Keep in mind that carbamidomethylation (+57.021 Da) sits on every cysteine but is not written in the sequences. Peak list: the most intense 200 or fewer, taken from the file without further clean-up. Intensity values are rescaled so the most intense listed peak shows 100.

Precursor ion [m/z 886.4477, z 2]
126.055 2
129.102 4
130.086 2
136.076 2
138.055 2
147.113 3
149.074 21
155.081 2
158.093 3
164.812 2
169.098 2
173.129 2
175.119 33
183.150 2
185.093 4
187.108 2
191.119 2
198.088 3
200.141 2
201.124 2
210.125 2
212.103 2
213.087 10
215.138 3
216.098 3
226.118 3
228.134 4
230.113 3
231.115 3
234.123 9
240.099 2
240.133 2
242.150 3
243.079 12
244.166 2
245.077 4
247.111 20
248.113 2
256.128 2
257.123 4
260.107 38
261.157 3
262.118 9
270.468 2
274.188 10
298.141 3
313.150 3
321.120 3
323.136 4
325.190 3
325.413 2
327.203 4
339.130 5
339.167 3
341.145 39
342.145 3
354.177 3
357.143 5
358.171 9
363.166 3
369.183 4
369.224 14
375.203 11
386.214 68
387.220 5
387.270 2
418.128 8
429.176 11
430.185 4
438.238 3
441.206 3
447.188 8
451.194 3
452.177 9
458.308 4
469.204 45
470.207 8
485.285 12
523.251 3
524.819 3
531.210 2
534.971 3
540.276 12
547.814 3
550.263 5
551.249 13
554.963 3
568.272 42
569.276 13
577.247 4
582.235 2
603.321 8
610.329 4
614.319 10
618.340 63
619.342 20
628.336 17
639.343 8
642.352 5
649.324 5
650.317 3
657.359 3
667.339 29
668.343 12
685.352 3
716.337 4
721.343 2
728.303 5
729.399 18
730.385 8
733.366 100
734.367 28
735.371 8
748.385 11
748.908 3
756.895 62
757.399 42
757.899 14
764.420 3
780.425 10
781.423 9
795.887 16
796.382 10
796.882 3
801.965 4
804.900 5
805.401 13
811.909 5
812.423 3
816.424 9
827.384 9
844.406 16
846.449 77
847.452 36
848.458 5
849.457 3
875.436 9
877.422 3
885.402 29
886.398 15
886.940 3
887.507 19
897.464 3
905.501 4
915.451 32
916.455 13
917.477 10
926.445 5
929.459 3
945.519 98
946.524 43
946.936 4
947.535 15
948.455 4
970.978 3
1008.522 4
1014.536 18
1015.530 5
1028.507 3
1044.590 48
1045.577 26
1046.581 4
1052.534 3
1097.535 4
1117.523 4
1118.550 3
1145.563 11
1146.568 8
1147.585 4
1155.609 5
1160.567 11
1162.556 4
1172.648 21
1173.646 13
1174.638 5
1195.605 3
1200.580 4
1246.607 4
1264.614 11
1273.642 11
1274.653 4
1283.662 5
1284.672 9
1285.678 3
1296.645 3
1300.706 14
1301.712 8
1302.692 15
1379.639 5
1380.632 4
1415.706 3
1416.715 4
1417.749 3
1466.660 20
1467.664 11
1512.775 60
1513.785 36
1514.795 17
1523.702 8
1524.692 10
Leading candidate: MQPDQQVVIN(deam)CAIVR
Assignment confidence: 99%
Elemental formula: C74H126N22O24S2 | Explained intensity: 54% | Protein match: Vasodilator-stimulated phosphoprotein (VASP, P50552) | Measured neutral mass: 1770.881 Da
What each peak is: y6 733.366 | y8 945.519 | y7 846.449 | y5 618.340 | y13^2+ 756.895 | y13 1512.775 | y9 1044.590 | internal-QPDQ 469.204 | y8 iso1 946.524 | y13^2+ iso1 757.399 | internal-PDQQV 568.272 | internal-QPD 341.145 | b2 260.107 | y13 iso1 1513.785 | y7 iso1 847.452 | y1 175.119 | internal-PDQQVV 667.339 | y6 iso1 734.367 | y10 1172.648 | y5 iso1 619.342 | y13 iso2 1514.795 | y8 iso2 947.535 | y13^2+ iso2 757.899 | y11 1300.706 | internal-PDQQV iso1 569.276 | y10 iso1 1173.646 | internal-PDQQVV iso1 668.343 | b2-17 243.079 | y13-17^2+ 748.385 | y2 274.188 | internal-PD 213.087 | y11 iso1 1301.712 | internal-QPDQ iso1 470.207 | y6 iso2 735.371 | y10-17 1155.609 | b8 926.445 | b6 728.303 | y7 iso2 848.458 | y4 458.308 | internal-QVV 327.203 | internal-QV 228.134 | y6-17 716.337 | internal-QQ 257.123 | internal-PD-28 185.093 | internal-QPD iso1 342.145 | y1-17 158.093 | internal-QP 226.118 | y7 iso3 849.457 | y3 387.270 | b5-18 582.235 | internal-QV-28 200.141

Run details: This one is from Homo sapiens. The sample: material: peripheral blood mononuclear cell nuclear extract; treatment: none (nuclear proteome); extract: nuclear extract, FASP digest; method: label-free, SAX fractionation; fraction: SAX pH 11. Protease for the digest: trypsin. Fragmentation | HCD.